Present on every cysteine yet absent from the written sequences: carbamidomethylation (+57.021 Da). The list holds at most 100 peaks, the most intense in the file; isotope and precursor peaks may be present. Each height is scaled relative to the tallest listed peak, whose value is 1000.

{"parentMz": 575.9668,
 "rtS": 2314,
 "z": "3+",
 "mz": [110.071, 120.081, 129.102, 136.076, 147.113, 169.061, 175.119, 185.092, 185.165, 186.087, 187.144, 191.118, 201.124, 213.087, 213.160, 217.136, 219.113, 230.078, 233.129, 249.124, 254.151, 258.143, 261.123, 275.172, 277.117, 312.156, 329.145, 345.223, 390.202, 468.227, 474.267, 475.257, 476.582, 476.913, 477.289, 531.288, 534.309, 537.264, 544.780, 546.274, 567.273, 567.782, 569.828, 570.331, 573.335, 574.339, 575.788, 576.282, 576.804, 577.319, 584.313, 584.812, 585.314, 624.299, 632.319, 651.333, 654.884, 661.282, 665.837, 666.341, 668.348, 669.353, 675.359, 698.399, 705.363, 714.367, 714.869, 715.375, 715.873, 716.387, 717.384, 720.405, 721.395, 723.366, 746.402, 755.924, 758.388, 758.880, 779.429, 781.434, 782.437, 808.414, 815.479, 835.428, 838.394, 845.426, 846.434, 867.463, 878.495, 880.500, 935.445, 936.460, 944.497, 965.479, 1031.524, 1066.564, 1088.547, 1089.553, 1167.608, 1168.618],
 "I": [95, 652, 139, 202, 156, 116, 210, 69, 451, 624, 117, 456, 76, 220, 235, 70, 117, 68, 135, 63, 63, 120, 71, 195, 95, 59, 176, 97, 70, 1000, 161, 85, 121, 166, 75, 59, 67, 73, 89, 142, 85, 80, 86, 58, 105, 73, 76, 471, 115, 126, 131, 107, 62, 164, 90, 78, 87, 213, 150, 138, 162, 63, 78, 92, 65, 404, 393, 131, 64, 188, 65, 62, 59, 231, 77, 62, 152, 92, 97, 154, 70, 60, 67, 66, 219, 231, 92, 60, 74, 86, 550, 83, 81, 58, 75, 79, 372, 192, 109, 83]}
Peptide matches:
1. ANLPYTDAVIHEVQR (0.99)
Modifications: none
Elemental formula: C76H120N22O24
Mass error: -3.5 ppm
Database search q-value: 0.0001
Stretches of unproven order: A1-N2, D7-A8, E12-Q14
Identified fragments: 110.071 -> imm H, 136.076 -> imm Y, 169.061 -> b2-NH3, 175.119 -> y1, 186.087 -> b2, 475.257 -> int LPYT, 476.582 -> y12³⁺, 476.913 -> y12³⁺ isotope, 531.288 -> y4, 584.313 -> y10²⁺, 584.812 -> y10²⁺ isotope, 585.314 -> y10²⁺ 2nd isotope, 665.837 -> y11²⁺, 666.341 -> y11²⁺ isotope, 668.348 -> y5, 669.353 -> y5 isotope, 705.363 -> y12-H2O²⁺, 714.367 -> y12²⁺, 714.869 -> y12²⁺ isotope, 715.375 -> y12²⁺ 2nd isotope, 715.873 -> y12²⁺ 3rd isotope, 781.434 -> y6, 782.437 -> y6 isotope, 880.500 -> y7, 1066.564 -> y9, 1167.608 -> y10, 1168.618 -> y10 isotope

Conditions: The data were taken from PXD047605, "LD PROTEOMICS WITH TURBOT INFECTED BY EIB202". Taxon: Scophthalmus maximus. Recorded for this sample: material: liver lipid droplets; time: 48 hours post-injection; treatment: PBS injection (control). Protein cleavage by trypsin. MS instrument: Q Exactive HF | fragmentation: HCD.